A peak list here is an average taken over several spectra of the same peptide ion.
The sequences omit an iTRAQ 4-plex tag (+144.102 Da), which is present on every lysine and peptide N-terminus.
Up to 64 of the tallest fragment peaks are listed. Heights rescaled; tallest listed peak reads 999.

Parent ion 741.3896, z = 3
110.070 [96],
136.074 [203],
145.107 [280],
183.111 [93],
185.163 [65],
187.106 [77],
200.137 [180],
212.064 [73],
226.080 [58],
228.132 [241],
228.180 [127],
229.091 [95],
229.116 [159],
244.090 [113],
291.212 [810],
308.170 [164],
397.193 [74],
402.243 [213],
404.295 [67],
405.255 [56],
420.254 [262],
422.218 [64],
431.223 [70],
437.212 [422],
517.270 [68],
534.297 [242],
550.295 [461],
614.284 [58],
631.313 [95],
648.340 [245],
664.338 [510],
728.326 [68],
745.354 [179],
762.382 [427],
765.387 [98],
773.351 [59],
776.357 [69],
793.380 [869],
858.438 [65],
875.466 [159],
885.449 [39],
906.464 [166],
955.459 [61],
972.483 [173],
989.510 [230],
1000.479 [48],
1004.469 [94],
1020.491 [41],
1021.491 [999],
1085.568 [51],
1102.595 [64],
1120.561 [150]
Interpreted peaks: {"y1": 291.212, "y2": 420.254, "y3": 534.297, "y4": 648.340, "y5": 762.382, "y6": 875.466, "y7": 989.510, "y8": 1102.595, "b1": 308.170, "b2": 437.212, "b3": 550.295, "b4": 664.338, "b5": 793.380, "b6": 906.464, "b7": 1021.491, "b8": 1120.561, "y2-H2O": 402.243, "y3-NH3": 517.270, "y4-NH3": 631.313, "y5-NH3": 745.354, "y6-NH3": 858.438, "y7-NH3": 972.483, "y8-NH3": 1085.568, "b5-NH3": 776.357, "b7-NH3": 1004.469, "a5": 765.387, "LN-CO internal": 200.137, "NE-H2O internal": 226.080, "LN internal": 228.132, "NN internal": 229.091, "LD internal": 229.116, "NE internal": 244.090, "imm(Y)": 136.074, "intact tag": 145.107}
Likeliest peptide: YELNELDVINLNNNEK
Confidence: 99%
Chemical formula: C91[13C]6H156N24[15N]2O33
Monoisotopic mass: 2221.1470 Da
Bond coverage: 15 of 15
Order not shown by the fragments: none

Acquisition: The sample material stems from Plasmodium falciparum. Fragmentation mode: HCD.